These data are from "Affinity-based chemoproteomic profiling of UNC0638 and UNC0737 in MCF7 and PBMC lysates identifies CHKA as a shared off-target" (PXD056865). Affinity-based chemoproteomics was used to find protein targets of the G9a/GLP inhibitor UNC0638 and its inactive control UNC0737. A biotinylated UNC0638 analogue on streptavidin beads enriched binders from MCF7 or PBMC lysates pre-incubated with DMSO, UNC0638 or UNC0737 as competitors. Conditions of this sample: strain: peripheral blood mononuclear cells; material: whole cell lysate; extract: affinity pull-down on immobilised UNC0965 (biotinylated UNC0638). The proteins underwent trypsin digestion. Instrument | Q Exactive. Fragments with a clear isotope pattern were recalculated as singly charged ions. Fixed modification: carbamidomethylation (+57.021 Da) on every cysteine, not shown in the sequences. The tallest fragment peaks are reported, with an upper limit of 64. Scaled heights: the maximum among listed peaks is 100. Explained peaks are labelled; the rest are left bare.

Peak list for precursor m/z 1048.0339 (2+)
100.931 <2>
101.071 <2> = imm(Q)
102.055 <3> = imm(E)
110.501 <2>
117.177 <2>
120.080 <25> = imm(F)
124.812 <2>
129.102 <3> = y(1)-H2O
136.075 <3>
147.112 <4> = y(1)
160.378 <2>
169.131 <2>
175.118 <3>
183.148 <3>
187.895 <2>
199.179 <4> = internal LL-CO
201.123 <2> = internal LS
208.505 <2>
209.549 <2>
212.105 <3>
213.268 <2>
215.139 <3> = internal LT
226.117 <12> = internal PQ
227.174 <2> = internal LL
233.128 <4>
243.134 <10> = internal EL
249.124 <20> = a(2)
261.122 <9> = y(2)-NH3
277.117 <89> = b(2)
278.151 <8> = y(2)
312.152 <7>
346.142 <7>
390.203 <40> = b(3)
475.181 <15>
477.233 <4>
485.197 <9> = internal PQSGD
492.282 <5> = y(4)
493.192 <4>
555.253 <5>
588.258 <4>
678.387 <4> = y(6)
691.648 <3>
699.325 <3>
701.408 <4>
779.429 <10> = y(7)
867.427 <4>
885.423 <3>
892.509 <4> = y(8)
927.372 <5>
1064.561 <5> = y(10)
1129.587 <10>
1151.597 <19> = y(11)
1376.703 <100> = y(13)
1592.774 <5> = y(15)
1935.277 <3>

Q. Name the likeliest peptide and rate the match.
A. FELLSEPQSGDLTSVTLMK
Assignment confidence: 99%

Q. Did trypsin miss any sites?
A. It has none.

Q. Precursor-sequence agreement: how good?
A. The m/z should be 1048.0350 in theory, so the error is -1.1 ppm.

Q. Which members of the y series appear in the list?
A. y1, y2, y4, y6, y7, y8, y10, y11, y13 and y15.